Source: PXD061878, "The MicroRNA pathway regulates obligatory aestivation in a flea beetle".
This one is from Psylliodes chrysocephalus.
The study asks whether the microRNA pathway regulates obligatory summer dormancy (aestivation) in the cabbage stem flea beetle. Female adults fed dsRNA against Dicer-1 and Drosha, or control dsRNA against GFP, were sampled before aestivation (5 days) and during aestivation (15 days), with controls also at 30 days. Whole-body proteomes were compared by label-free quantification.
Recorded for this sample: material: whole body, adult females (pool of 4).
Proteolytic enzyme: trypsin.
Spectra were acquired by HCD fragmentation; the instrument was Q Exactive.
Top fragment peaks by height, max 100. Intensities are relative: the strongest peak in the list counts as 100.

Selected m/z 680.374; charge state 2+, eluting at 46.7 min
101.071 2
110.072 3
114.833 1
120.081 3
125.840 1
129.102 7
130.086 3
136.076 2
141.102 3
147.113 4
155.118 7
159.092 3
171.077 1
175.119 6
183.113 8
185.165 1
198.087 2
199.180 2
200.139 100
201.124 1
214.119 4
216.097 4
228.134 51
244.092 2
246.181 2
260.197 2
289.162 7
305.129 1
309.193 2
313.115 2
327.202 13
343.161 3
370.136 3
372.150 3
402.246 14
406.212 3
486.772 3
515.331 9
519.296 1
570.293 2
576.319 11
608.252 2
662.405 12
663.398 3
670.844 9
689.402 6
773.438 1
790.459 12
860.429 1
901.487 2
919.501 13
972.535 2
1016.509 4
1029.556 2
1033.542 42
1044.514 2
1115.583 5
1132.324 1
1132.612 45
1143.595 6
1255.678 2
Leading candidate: NIVNEQFILNR
Confidence: 0.99
Mods: none
Chemical formula: C60H98N18O18
Monoisotopic mass: 1358.7306 Da
Matched intensity: 76%
Organism: Psylliodes chrysocephalus
Precursor neutral mass: 1358.733 Da
Residues whose order the peaks leave open: N1-I2
Matched peaks: 200.139 is a2, 228.134 is b2, 1132.612 is y9, 1033.542 is y8, 402.246 is y3, 327.202 is b3, 919.501 is y7, 662.405 is y5, 790.459 is y6, 515.331 is y4, 289.162 is y2, 175.119 is y1, 1115.583 is y9-NH3, 214.119 is int(VN), 1016.509 is y8-NH3, 216.097 is int(NE-CO), 343.161 is int(VNE), 120.081 is immonium F, 372.150 is int(NEQ), 101.071 is immonium Q, 570.293 is b5, 901.487 is y7-H2O, 309.193 is b3-H2O, 244.092 is int(NE), 773.438 is y6-NH3